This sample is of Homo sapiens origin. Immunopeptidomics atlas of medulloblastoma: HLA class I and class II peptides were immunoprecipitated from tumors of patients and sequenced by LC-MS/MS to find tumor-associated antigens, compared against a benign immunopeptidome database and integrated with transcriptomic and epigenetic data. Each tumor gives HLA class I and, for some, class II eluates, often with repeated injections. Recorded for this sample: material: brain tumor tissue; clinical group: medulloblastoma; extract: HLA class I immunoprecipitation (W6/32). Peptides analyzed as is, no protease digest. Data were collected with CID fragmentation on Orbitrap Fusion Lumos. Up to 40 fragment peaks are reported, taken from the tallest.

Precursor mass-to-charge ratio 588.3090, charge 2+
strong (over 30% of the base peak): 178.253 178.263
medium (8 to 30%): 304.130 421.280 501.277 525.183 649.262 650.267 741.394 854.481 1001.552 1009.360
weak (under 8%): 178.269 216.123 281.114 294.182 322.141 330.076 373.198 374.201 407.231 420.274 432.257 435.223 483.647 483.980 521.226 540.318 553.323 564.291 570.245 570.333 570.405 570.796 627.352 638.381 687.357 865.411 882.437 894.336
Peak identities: 294.182 y2, 304.130 b3-H2O, 322.141 b3, 407.231 a4, 435.223 b4, 501.277 y8++, 540.318 y4, 627.352 y5, 741.394 y6, 854.481 y7, 865.411 b8-NH3, 882.437 b8, 1001.552 y8
Likeliest peptide: SSFLNSFVFK
Certainty: confident
Alternative assignments: -
PTMs: none; Elemental formula: C57H82N12O15; Precursor error: +1.0 ppm; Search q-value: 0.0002; From protein: Ubiquitin-protein ligase E3B (UBE3B, Q7Z3V4); Residues: 564-573; Taxon: Homo sapiens; Precursor neutral mass: 1174.603 Da